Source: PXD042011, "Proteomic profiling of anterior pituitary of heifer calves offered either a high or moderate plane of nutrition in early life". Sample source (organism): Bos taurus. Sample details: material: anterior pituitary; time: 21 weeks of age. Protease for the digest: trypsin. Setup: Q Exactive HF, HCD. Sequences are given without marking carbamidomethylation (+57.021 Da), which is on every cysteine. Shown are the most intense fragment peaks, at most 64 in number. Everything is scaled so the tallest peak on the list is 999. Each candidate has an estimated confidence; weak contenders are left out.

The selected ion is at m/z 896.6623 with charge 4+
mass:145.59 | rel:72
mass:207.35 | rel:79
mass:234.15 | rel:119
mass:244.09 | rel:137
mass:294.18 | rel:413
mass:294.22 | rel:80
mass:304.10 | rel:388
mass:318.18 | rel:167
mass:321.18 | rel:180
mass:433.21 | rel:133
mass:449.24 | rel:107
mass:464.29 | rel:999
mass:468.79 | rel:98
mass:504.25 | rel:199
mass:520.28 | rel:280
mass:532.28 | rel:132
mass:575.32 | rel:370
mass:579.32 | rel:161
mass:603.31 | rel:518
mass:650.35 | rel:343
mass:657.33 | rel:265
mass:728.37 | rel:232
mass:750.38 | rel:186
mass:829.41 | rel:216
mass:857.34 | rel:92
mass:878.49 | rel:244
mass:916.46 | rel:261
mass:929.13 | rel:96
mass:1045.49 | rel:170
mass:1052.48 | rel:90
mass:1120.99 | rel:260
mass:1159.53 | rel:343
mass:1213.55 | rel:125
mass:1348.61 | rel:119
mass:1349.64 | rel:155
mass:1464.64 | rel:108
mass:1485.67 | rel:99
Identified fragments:
234.15	y2
321.18	y3
449.24	y4
520.28	y5
657.33	y6
728.37	y7
829.41	y8
916.46	y9
1045.49	y10
1120.99	b20++
1159.53	y11
1213.55	y12-NH3
1348.61	b12
1485.67	b13
Hits: {"KLAEEEDLFDSAHPEEGDLDLANESTAHAQSSK": "90%"}
Mods: none; Calculated monoisotopic mass: 3582.6234 Da; Precursor mass error: -0.9 ppm; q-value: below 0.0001